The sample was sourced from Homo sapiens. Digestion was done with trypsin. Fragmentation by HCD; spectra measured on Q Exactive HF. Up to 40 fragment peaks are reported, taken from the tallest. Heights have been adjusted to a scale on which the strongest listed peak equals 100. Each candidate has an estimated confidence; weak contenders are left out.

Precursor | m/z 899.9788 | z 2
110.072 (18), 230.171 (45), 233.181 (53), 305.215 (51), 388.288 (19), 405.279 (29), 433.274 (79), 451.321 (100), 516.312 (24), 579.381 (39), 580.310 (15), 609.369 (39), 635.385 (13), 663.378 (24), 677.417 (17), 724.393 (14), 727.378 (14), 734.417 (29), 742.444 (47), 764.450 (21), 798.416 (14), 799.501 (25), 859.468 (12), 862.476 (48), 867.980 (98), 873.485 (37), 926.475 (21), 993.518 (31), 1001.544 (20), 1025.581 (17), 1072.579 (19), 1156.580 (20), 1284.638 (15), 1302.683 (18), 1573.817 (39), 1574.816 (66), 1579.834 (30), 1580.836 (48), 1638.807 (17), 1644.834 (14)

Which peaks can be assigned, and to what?
intact tag: 305.22
a1: 405.28
b1: 433.27
y1: 451.32
b2-CH4SO: 516.31
y2: 579.38
b2: 580.31
b3-CH4SO: 663.38
b3: 727.38
b4-CH4SO: 734.42
y3: 742.44
b4: 798.42
b5-CH4SO: 862.48
precursor-CH4SO++: 867.98
y4: 873.49
b5: 926.48
b6-CH4SO: 993.52
y5: 1001.54
y6: 1072.58
b7-CH4SO: 1156.58
b8-CH4SO: 1284.64
y8-CH4SO: 1302.68

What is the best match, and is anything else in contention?
(+304.21)-QM(+15.99)FAQMYQK(+304.21), high, 99%

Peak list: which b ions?
b1, b2, b3, b4 and b5.

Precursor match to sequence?
Using the theoretical m/z of 899.9774, one obtains an error of +1.5 ppm.

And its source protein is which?
Annexin A7 (ANXA7, P20073), residues 456 to 464.